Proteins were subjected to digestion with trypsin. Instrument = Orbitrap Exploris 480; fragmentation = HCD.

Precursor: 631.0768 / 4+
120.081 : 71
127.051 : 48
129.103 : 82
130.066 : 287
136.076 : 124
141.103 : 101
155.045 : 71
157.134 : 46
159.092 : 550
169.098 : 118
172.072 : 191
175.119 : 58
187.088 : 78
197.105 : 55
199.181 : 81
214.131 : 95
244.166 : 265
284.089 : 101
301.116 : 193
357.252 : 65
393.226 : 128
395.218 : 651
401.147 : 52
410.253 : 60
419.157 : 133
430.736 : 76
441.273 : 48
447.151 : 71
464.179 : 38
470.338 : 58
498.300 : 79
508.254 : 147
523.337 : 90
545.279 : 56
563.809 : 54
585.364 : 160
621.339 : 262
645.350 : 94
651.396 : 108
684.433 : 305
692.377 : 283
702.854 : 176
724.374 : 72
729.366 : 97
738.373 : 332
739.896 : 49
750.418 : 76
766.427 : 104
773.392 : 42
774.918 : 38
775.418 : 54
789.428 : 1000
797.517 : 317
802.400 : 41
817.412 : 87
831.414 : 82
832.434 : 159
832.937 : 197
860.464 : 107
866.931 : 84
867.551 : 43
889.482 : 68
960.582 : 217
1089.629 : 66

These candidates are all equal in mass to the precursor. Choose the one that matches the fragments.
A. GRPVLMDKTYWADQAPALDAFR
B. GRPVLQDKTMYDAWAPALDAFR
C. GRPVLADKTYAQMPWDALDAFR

Which one? B, GRPVLQDKTMYDAWAPALDAFR.

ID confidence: 99%
Matched peaks: y1 175.119, y3 393.226, y4 508.254, y5 621.339, y6 692.377, y7 789.428, y7++ 395.218, y8 860.464, y8++ 430.736, b2 214.131, b4 410.253, b5 523.337, b6 651.396, b7 766.427, b10++ 563.809, b12++ 702.854, b13++ 738.373, b14++ 831.414, b15++ 866.931, b2-NH3 197.105, b13-H2O++ 729.366, internal-AP-CO 141.103, internal-AP 169.098, immonium F 120.081, immonium Y 136.076, immonium W 159.092
Likely also present: GNEYLVDLLPK (2+, m/z 630.85): b2 172.072, y2 244.166, b3 301.116, y3 357.252, b4 464.179, y4 470.338, y5 585.364, y6 684.433, y7 797.517, y8 960.582, y9 1089.629